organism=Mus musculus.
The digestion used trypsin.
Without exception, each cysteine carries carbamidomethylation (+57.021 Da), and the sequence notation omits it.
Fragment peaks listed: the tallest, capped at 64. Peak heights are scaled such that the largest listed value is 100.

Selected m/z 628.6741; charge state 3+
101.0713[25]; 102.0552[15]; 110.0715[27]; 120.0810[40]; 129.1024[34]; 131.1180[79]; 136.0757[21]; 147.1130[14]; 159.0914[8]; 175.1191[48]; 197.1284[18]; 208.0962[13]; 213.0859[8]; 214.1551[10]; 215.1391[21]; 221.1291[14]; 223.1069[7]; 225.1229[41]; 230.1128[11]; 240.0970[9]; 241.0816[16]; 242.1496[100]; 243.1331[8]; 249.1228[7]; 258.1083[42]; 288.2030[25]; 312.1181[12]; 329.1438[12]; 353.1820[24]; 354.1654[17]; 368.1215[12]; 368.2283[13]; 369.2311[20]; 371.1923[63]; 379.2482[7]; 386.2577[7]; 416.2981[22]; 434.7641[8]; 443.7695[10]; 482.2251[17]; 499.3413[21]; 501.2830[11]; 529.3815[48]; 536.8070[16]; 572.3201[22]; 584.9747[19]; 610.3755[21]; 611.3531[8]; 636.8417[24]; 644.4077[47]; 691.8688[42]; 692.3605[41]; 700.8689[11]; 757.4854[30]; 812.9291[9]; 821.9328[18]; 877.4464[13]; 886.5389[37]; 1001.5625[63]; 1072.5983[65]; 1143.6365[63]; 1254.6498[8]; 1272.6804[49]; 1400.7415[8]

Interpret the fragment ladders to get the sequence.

Precursor record: m/z 628.6741 | charge 3+ | neutral mass 1883.000 Da.

y fragments, read from the C-terminus, starting with one water and one proton (19.018):
y1 175.1191: +156.1013 = R
y2 288.2030: +113.0839 = L/I
y3 416.2981: +128.0951 = K
y4 529.3815: +113.0834 = L/I
y5 644.4077: +115.0262 = D
y6 757.4854: +113.0777 = L/I
y7 886.5389: +129.0535 = E
y8 1001.5625: +115.0236 = D
y9 1072.5983: +71.0358 = A
y10 1143.6365: +71.0382 = A
y11 1272.6804: +129.0439 = E
y12 1400.7415: +128.0611 = Q
Spacing between the final y ion and MH+: 483.27 = an unread stretch

Reading from the N-terminal end, the b series starts at a proton (1.007):
b2 242.1496: +241.1423 = a gap, perhaps L/I + Q
b3 371.1923: +129.0427 = E

b 371.1923 plus y 1400.7415 differs from the neutral mass plus two protons by 113.08 = L/I

Combined: [gap 241.1423]ELQEAADELDLKLR. These steps give only the mass of each gap. L is written for L/I.

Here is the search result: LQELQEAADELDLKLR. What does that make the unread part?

Gap 241.1423 -> LQ (241.143)
Calculated mass 1883.000 Da; observed 1883.000 Da.

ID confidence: confident
Matched peaks: 101.07 -> imm Q, 102.06 -> imm E, 175.12 -> y1, 214.16 -> a2, 215.14 -> int. EL-CO, 225.12 -> b2-NH3, 230.11 -> int. QE-CO, 240.10 -> int. QE-H2O, 242.15 -> b2, 243.13 -> int. EL, 258.11 -> int. QE, 288.20 -> y2, 329.14 -> int. QEA, 353.18 -> b3-H2O, 354.17 -> b3-NH3, 371.19 -> b3, 379.25 -> y6++, 416.30 -> y3, 434.76 -> y7-H2O++, 443.77 -> y7++, 501.28 -> y8++, 529.38 -> y4, 536.81 -> y9++, 572.32 -> y10++, 636.84 -> y11++, 644.41 -> y5, 691.87 -> y12-H2O++, 692.36 -> y12-NH3++, 700.87 -> y12++, 757.49 -> y6, 812.93 -> y14-H2O++, 821.93 -> y14++, 877.45 -> y15-NH3++, 886.54 -> y7, 1001.56 -> y8, 1072.60 -> y9, 1143.64 -> y10, 1272.68 -> y11, 1400.74 -> y12